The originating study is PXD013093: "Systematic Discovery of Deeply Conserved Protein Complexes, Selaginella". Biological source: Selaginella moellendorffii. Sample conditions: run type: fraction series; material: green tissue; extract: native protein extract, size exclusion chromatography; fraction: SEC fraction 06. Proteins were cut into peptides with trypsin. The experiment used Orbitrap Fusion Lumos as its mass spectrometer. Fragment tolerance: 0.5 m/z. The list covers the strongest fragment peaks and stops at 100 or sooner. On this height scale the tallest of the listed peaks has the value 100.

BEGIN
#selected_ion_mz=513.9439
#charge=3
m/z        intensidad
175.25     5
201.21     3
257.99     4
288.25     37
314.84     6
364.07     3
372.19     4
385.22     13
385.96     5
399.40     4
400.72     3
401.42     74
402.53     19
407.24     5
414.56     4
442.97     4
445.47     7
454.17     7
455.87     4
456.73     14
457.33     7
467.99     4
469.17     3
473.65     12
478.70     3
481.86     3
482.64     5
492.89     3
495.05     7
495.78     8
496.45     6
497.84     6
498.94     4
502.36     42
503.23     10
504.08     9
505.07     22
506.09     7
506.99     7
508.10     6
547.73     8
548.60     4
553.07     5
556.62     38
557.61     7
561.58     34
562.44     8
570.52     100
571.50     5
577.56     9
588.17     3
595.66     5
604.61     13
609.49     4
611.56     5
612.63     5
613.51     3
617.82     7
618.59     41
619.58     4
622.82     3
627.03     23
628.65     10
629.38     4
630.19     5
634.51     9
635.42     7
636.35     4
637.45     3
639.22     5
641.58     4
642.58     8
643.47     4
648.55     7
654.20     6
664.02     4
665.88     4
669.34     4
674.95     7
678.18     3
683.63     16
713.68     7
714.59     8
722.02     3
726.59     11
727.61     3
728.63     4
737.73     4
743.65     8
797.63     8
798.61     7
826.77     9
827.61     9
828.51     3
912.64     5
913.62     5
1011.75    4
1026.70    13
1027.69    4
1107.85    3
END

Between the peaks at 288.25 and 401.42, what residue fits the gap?
The distance between the peaks is 113.17, which fits the residue mass of leucine or isoleucine (L/I), 113.08.

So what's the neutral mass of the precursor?
1538.810 Da, calculated as (m/z − 1.00728) × 3.

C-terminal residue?
R (arginine).

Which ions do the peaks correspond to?
b10++ at 570.52, y3 at 401.42, y2 at 288.25, b10-H2O++ at 561.58, b11++ at 627.03, b9-H2O++ at 505.07, y3 13C at 402.53, b12++ at 683.63, b8++ at 456.73, b9 at 1026.70, y8-H2O++ at 473.65, y6-NH3 at 726.59, y5 at 628.65, b6 at 634.51, b5 at 577.56, b7 at 797.63, y6 at 743.65, b8 at 912.64, y1 at 175.25, b9 13C at 1027.69, b4 at 414.56, y6-NH3 13C at 727.61

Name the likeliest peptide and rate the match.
{"KLDGYGYDNLILR": "99%"}

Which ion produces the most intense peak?
m/z: 570.52 | Ion: b10++ | Description: the first 10 residues (KLDGYGYDNL), charge 2+

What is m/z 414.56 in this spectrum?
m/z 414.56, ion b4, the first 4 residues (KLDG), charge 1+.

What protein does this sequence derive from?
Eukaryotic translation initiation factor 3 subunit G (SELMODRAFT_269321, D8SWT6), residues 266 to 278.

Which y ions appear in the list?
y1, y2, y3, y5 and y6.